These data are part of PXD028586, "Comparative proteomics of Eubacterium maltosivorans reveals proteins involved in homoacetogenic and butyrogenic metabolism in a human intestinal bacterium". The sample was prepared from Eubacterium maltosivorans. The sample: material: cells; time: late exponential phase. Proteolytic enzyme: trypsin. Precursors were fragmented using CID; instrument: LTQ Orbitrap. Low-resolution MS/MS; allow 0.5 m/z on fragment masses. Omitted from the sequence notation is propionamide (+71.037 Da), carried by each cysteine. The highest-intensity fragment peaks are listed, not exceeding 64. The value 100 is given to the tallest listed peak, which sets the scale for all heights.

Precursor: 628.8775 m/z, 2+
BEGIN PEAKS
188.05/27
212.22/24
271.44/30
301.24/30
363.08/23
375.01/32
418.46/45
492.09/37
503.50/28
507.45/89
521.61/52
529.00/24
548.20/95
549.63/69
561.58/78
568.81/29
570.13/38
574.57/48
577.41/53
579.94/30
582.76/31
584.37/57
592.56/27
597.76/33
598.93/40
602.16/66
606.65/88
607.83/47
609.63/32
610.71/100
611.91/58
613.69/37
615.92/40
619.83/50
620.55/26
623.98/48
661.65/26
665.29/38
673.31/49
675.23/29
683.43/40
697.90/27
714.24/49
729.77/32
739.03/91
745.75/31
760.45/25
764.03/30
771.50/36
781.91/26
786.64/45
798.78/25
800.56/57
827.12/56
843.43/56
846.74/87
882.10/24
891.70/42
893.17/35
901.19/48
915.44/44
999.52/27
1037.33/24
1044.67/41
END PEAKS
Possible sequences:
1) VIEEIVINTVK (prob. 0.90)
Modifications: none
Chemical formula: C57H101N13O18
Precursor mass error: +1.3 ppm
Explained intensity: 13%
Backbone bonds with an ion: 5 of 10
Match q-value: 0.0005
Precursor neutral mass: 1255.740 Da
Residues whose order the peaks leave open: V1-I2, I7-K11
Labelled peaks: 584.37 = b5+, 619.83 = parent-H2O++, 673.31 = y6+, 574.57 = y5+, 786.64 = y7+, 915.44 = y8+, 1044.67 = y9+, 683.43 = b6+